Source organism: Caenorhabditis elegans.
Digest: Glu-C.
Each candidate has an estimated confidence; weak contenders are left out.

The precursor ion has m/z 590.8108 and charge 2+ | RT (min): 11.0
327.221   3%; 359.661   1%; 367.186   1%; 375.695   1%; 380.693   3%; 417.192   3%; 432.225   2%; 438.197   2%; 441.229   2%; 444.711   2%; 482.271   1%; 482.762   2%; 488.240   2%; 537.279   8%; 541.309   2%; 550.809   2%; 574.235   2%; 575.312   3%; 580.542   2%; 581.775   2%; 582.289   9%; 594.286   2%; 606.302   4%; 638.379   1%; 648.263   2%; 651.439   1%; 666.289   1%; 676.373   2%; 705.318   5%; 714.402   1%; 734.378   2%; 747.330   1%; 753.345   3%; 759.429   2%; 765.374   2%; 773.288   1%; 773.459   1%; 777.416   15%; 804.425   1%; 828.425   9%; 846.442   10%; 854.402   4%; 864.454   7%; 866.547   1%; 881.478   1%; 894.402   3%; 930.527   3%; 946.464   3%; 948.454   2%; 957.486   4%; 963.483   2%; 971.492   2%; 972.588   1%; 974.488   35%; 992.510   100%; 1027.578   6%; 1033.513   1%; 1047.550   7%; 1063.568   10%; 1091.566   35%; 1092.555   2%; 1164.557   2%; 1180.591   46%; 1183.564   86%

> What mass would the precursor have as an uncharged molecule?
A neutral mass of 1179.607 Da follows from (m/z − 1.00728) × 2.

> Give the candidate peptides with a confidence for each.
KVVTM[Oxidation]TTSQVA (confidence 99%)

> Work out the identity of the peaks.
606.302 -> y6; 753.345 -> y7; 854.402 -> y8; 575.312 -> b5; 676.373 -> b6; 777.416 -> b7; 864.454 -> b8; 992.510 -> b9; 1091.566 -> b10; 488.240 -> y5-17; 380.693 -> b7-17^2; 846.442 -> b8-18; 974.488 -> b9-18; 1027.578 -> b10-64; 537.279 -> b10-18^2

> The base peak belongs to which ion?
m/z 992.510 is identified as b9, representing the first 9 residues (KVVTMTTSQ), charge 1+.

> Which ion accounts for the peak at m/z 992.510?
The peak at m/z 992.510 comes from b9, that is, the first 9 residues (KVVTMTTSQ), charge 1+.